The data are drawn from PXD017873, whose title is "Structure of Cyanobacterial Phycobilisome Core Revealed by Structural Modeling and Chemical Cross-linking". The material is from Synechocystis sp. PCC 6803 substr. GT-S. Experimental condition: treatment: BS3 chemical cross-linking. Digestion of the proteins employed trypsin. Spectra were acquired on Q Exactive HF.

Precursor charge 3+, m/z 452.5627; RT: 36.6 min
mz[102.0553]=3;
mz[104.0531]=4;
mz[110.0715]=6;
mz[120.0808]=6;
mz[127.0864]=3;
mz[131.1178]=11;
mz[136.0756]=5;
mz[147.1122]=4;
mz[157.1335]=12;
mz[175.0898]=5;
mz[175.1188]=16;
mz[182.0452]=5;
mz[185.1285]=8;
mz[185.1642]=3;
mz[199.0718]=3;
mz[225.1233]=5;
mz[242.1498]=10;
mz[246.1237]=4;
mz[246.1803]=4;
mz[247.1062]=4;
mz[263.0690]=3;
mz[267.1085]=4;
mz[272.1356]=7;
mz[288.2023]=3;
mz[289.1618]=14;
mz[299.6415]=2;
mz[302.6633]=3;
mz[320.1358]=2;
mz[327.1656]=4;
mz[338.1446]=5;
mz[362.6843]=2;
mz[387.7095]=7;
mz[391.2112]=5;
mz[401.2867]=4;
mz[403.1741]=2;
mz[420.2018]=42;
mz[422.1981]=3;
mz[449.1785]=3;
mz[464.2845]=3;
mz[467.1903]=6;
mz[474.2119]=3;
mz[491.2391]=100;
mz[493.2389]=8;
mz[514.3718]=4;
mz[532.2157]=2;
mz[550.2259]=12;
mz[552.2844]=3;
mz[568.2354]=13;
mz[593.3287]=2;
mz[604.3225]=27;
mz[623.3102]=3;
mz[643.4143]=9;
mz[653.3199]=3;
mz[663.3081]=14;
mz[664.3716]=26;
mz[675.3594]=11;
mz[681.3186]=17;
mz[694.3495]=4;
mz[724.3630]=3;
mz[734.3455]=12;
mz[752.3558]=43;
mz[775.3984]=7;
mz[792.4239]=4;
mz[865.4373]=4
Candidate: EAHETLAIAMNR (firm)
Mods: none; Elemental formula: C56H94N18O19S; Precursor mass error: -0.0 ppm; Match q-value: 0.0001; Measured neutral mass: 1354.666 Da
Ions assigned:
491.2391,y4
752.3558,b7
420.2018,y3
604.3225,y5
681.3186,b6
175.1188,y1
663.3081,b6-H2O
289.1618,y2
568.2354,b5
550.2259,b5-H2O
157.1335,LA-CO internal
734.3455,b7-H2O
675.3594,y6
185.1285,LA internal
272.1356,y2-NH3
467.1903,b4
110.0715,immonium H
338.1446,b3
865.4373,b8
104.0531,immonium M
246.1237,y4^2
267.1085,HE internal
302.6633,y5^2
102.0553,a1
474.2119,y4-NH3
653.3199,a6
724.3630,a7
449.1785,b4-H2O
403.1741,y3-NH3
320.1358,b3-H2O